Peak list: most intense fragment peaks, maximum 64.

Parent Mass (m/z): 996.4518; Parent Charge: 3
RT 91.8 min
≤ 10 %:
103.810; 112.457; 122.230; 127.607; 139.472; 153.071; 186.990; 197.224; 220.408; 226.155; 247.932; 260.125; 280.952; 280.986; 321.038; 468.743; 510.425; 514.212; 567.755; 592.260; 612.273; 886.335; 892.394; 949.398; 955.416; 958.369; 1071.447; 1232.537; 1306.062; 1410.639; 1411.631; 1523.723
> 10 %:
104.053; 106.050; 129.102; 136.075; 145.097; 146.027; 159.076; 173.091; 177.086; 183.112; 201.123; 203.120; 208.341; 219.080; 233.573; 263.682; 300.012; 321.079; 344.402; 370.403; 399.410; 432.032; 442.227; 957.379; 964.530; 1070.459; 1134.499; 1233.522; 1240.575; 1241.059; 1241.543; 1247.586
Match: KPTDAESYGNAIYIANHQNNYDMVTAS
Est. probability: 0.90
PTMs: none; Calculated mass: 2986.3403 Da; Error: -2.3 ppm; Intensity explained: 30%; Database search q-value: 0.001; Observed mass: 2986.334 Da; Termini: one end was not made by the enzyme
Assignments:
104.053 → M immonium
106.050 → y1
136.075 → Y immonium
159.076 → y2-H2O
177.086 → y2
226.155 → b2
260.125 → y3-H2O
442.227 → b4
514.212 → internal-PTDAE
567.755 → b11²⁺
892.394 → b8
1134.499 → b11
1240.575 → b22²⁺
1247.586 → b12
1306.062 → b23²⁺
1410.639 → b13
1411.631 → b13 isotope
1523.723 → b14

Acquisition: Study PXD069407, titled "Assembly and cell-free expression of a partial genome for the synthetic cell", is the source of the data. A multicistronic plasmid carrying several genes relevant to a synthetic cell, forming a partial minimal genome, was expressed in the recombinant PURE cell-free system. Experimental condition: material: cell-free expression reaction (PURE system); time: 16 h at 37 °C; extract: tryptic digest. Proteolytic enzyme: trypsin. Spectra from Q Exactive.